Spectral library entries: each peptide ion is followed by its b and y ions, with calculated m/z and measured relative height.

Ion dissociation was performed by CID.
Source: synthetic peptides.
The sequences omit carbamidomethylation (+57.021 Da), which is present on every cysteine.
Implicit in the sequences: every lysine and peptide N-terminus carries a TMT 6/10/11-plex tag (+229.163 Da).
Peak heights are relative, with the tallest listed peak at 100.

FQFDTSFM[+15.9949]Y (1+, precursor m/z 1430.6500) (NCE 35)
505.297:12.0 (b2+)
652.366:13.0 (b3+)
767.393:100.0 (b4+)
868.440:29.0 (b5+)
955.472:42.0 (b6+)
1054.419:3.0 (y8+)
1102.541:68.0 (b7+)
1249.576:41.0 (b8+)

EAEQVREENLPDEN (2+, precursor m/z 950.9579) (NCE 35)
359.213:1.6 (b1+)
474.183:6.5 (y4+)
536.285:1.6 (b7++)
559.292:4.8 (b3+)
600.807:8.1 (b8++)
657.828:16.1 (b9++)
671.815:1.6 (y11++)
687.351:6.5 (b4+)
701.310:3.2 (y6+)
714.370:35.5 (b10++)
736.337:3.2 (y12++)
762.896:4.8 (b11++)
771.855:4.8 (y13++)
786.419:11.3 (b5+)
820.410:100.0 (b12++)
830.353:3.2 (y7+)
884.931:32.3 (b13++)
1071.563:4.8 (b7+)
1200.606:6.5 (b8+)
1314.649:6.5 (b9+)
1342.623:3.2 (y11+)
1427.733:12.9 (b10+)
1471.666:4.8 (y12+)
1542.703:4.8 (y13+)

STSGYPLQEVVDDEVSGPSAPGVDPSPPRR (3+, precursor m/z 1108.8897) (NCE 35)
317.202:2.0 (b1+)
355.209:39.0 (y6++)
418.250:2.0 (b2+)
428.273:2.0 (y3+)
505.282:4.0 (b3+)
525.326:5.0 (y4+)
539.294:4.0 (y10++)
562.303:5.0 (b4+)
574.812:2.0 (y11++)
612.358:1.0 (y5+)
709.410:100.0 (y6+)
725.367:31.0 (b5+)
788.416:10.0 (y16++)
822.419:2.0 (b6+)
824.437:2.0 (y7+)
852.937:23.0 (y17++)
910.450:50.0 (y18++)
923.506:4.0 (y8+)
935.504:9.0 (b7+)
967.964:3.0 (y19++)
1017.498:9.0 (y20++)
1063.562:10.0 (b8+)
1067.032:27.0 (y21++)
1077.580:85.0 (y10+)
1131.553:3.0 (y22++)
1148.617:3.0 (y11+)
1192.605:12.0 (b9+)
1195.583:2.0 (y23++)
1235.649:1.0 (y12+)
1252.125:2.0 (y24++)
1291.673:15.0 (b10+)
1300.651:18.0 (y25++)
1332.702:1.0 (y13+)
1382.183:6.0 (y26++)
1389.723:3.0 (y14+)
1390.742:18.0 (b11+)
1410.694:5.0 (y27++)
1454.210:2.0 (y28++)
1476.755:2.0 (y15+)
1504.733:4.0 (y29++)
1505.769:37.0 (b12+)
1575.824:10.0 (y16+)
1620.795:25.0 (b13+)
1704.866:3.0 (y17+)
1749.838:11.0 (b14+)
1819.893:1.0 (y18+)
1848.906:16.0 (b15+)
1935.938:6.0 (b16+)
1992.960:3.0 (b17+)

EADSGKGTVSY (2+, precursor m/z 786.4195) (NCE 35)
359.213:17.7 (b1+)
430.250:9.4 (b2+)
523.798:24.0 (b6++)
526.251:1.0 (y5+)
545.277:100.0 (b3+)
552.308:13.5 (b7++)
602.832:43.8 (b8++)
632.309:7.3 (b4+)
652.367:87.5 (b9++)
689.330:3.1 (b5+)
883.509:2.1 (y6+)
940.530:4.2 (y7+)
1027.562:46.9 (y8+)
1142.589:3.1 (y9+)
1213.626:4.2 (y10+)

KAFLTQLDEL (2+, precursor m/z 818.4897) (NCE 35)
510.336:4.0 (b5++)
574.366:30.0 (b6++)
587.428:5.0 (b1+)
617.314:3.0 (y5+)
630.908:22.0 (b7++)
658.465:2.0 (b2+)
688.421:100.0 (b8++)
718.362:1.0 (y6+)
752.942:48.0 (b9++)
805.534:3.0 (b3+)
918.618:7.0 (b4+)
1019.665:5.0 (b5+)
1147.724:3.0 (b6+)
1260.808:1.0 (b7+)
1375.835:1.0 (b8+)

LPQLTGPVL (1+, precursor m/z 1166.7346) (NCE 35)
343.254:8.0 (b1+)
385.245:1.0 (y4+)
440.307:6.0 (b2+)
486.292:6.0 (y5+)
568.366:18.0 (b3+)
599.376:7.0 (y6+)
681.450:37.0 (b4+)
782.497:55.0 (b5+)
824.488:100.0 (y8+)
839.519:42.0 (b6+)
936.572:27.0 (b7+)
1035.640:84.0 (b8+)